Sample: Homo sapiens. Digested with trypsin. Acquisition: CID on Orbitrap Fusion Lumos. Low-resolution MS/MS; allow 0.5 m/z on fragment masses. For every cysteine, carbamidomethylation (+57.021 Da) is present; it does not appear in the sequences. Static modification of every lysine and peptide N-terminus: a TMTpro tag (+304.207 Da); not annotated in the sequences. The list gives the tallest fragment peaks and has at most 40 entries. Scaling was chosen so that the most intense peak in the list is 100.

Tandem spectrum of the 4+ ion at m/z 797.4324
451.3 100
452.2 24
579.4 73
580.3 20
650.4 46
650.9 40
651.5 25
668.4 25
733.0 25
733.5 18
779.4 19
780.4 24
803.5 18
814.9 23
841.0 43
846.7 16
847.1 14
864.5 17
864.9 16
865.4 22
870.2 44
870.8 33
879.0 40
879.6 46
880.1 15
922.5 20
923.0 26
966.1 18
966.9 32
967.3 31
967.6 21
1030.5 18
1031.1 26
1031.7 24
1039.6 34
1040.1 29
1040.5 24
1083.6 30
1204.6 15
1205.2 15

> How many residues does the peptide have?
It has 19 residues.

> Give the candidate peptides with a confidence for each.
KIVSWLEYESSFSNEEAQK [99%]

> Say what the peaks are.
451.3: y1
452.2: y1 M+1
579.4: y2
580.3: y2 M+1
650.4: y3
668.4: b6^2
733.0: b7^2
779.4: y4
780.4: y11^2
870.2: b9-H2O^2
879.0: b9^2
923.0: b10^2
966.1: b11^2
1030.5: b12-H2O^2
1039.6: b12^2
1083.6: b13^2
1204.6: b15^2

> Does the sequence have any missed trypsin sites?
Yes, 1: after K1.